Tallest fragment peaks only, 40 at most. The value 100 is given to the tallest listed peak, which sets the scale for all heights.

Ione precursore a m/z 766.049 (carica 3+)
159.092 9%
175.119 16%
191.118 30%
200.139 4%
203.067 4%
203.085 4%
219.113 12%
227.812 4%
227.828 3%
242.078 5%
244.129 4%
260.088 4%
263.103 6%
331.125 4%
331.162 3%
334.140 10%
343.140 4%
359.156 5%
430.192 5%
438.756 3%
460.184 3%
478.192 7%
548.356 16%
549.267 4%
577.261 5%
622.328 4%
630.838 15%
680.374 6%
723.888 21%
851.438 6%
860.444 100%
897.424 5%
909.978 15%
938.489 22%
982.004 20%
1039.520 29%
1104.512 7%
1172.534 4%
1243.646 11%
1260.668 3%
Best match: AFDSGVWSSVPASERGDFLLR (very strong)
Modifications: none
Calculated monoisotopic mass: 2295.1284 Da
Intensity explained: 89%
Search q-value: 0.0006
Neutral mass: 2295.125 Da
Stretches of unproven order: A1-F2, W7-S8, P11-E14, R15-D17, F18-L20
Explained peaks: imm W (159.092), y1 (175.119), a2 (191.118), internal DS (203.067), b2 (219.113), internal DSG-H2O (242.078), internal SGV (244.129), internal DSG (260.088), internal FD (263.103), b3 (334.140), internal DSGV (359.156), y7++ (438.756), b5-H2O (460.184), b5 (478.192), y4 (548.356), a6 (549.267), b6 (577.261), y11-NH3++ (622.328), y11++ (630.838), y12++ (680.374), y13++ (723.888), y15-H2O++ (851.438), y15++ (860.444), y16++ (909.978), y17++ (938.489), y18++ (982.004), y19++ (1039.520), y11-NH3 (1243.646), y11 (1260.668)

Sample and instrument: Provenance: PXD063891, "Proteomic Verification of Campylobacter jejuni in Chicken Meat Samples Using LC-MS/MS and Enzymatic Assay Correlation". Protease used: trypsin. Instrument: Orbitrap Exploris 240.